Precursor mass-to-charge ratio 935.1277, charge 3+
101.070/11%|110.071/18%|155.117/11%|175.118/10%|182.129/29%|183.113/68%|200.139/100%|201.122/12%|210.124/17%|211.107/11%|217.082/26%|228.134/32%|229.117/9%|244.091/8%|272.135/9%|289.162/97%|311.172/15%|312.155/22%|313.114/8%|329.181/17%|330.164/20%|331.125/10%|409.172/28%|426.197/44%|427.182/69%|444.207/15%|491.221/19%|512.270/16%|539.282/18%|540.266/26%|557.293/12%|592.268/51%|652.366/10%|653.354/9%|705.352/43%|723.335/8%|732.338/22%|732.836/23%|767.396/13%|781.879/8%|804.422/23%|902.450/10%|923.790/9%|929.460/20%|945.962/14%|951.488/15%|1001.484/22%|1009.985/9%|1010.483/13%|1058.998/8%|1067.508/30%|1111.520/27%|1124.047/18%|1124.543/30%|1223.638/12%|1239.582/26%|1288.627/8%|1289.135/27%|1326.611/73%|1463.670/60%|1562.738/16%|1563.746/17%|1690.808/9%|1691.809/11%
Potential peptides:
#1 QVTDLLDQSIQVHSQC(+57.02)FVITSDNR (very high)
Modified residues: carbamidomethylation on C16 | Molecular formula: C118H191N35O42S | Theoretical neutral mass: 2802.3607 Da | Precursor mass error: +0.2 ppm | Matched intensity: 92% | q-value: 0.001 | Protein: Lipopolysaccharide-responsive and beige-like anchor protein (Lrba, Q9ESE1) | Location: 2578-2601 | Precursor neutral mass: 2802.361 Da | Residues the ladder does not order: Q1-V2, S21-D22
Assigned peaks:
- a1, 101.070
- imm. H, 110.071
- y1, 175.118
- internal VT-18, 183.113
- a2, 200.139
- internal VT, 201.122
- b2-18, 210.124
- b2-17, 211.107
- internal TD, 217.082
- b2, 228.134
- internal DL, 229.117
- internal DQ, 244.091
- y2-17, 272.135
- y2, 289.162
- b3-18, 311.172
- b3-17, 312.155
- internal DQS-18, 313.114
- b3, 329.181
- internal TDL, 330.164
- internal DQS, 331.125
- b4-18, 426.197
- b4-17, 427.182
- b4, 444.207
- y4, 491.221
- b5-18, 539.282
- b5-17, 540.266
- b5, 557.293
- y5, 592.268
- b6-18, 652.366
- b6-17, 653.354
- y6, 705.352
- y12-18(2+), 723.335
- y12(2+), 732.338
- y12(2+) M+1, 732.836
- b7-18, 767.396
- y13(2+), 781.879
- y7, 804.422
- y15(2+), 902.450
- precursor-17(3+), 929.460
- y16(2+), 945.962
- y8, 951.488
- y17-17(2+), 1001.484
- y17(2+), 1009.985
- y17(2+) M+1, 1010.483
- y18-17(2+), 1058.998
- y18(2+), 1067.508
- y9, 1111.520
- y19(2+), 1124.047
- y19(2+) M+1, 1124.543
- b11-18, 1223.638
- y10, 1239.582
- y22(2+), 1288.627
- y11, 1326.611
- y12, 1463.670
- y13, 1562.738
- y13 M+1, 1563.746
- y14, 1690.808
- y14 M+1, 1691.809

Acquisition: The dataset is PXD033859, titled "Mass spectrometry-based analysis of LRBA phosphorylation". Sample origin: Mus musculus. Experimental condition: strain: HEK293T; extract: trypsin digest. Peptides were produced with trypsin as the protease. Instrument: Orbitrap Fusion Lumos.